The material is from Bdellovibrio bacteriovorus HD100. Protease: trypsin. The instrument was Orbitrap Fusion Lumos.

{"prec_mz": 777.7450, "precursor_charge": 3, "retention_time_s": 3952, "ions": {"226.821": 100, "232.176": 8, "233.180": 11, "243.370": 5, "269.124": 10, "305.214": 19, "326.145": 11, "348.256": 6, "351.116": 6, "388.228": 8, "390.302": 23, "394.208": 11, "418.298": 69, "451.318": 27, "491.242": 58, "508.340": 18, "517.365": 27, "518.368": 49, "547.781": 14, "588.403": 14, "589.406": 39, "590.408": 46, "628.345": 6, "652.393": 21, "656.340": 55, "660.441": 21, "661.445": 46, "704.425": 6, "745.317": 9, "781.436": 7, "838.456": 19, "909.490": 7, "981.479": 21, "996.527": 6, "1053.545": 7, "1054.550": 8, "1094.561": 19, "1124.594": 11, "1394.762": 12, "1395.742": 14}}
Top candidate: [TMTpro]-GYMPGNGLIAGSAGEGSGK[TMTpro] [99%]
Calculated monoisotopic mass: 2330.2186 Da; Precursor mass error: -2.3 ppm; Intensity explained: 31%; From protein: Hypothetical abductin-like protein (Bd0416, Q6MQP4); Taxon: Bdellovibrio bacteriovorus; Residues the ladder does not order: G1-M3, P4-G7, G16-S17
Marked peaks: 269.124: internal-PGN, 305.214: intact tag, 326.145: internal-PGNG, 451.318: y1, 508.340: y2, 628.345: a3, 652.393: y4, 656.340: b3, 781.436: y5, 838.456: y6, 909.490: y7, 981.479: b7, 996.527: y8, 1053.545: y9, 1054.550: y9 M+1, 1094.561: b8, 1124.594: y10